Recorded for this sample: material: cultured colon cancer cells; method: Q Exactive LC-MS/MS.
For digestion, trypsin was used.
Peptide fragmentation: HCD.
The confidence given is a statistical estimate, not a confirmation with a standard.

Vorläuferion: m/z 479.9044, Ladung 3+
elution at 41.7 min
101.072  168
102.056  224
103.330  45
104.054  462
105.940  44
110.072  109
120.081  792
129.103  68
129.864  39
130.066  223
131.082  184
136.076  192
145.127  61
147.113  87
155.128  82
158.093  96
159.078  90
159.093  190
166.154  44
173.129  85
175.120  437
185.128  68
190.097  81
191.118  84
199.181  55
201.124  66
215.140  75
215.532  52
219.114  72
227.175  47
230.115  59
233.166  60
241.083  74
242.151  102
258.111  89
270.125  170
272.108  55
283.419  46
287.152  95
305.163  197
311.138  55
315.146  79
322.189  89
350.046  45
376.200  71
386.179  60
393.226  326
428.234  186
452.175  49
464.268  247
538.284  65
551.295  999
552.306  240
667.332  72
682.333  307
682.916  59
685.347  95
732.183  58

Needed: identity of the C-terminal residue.
R, that is, arginine.

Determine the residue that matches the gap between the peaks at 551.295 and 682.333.
Gap of 131.038 observed, consistent with residue mass 131.040 for methionine (M).

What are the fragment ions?
175.120 y1 +R | 322.189 y2 +F | 393.226 y3 +A | 464.268 y4 +A | 551.295 y5 +S | 682.333 y6 +M | 315.146 b2 +QW | 428.234 b3 +L | 158.093 y1-NH3 | 305.163 y2-NH3 | 376.200 y3-NH3 | 538.284 b4-H2O | 101.072 a1 | 287.152 a2 | 131.082 internal SA-CO | 159.078 internal SA | 191.118 internal AF-CO | 219.114 internal AF | 230.115 internal SAA | 242.151 internal LQ | 258.111 internal QE | 102.056 Imm-E | 104.054 Imm-M | 120.081 Imm-F | 159.093 Imm-W

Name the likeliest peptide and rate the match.
QWLQEAMSAAFR 99%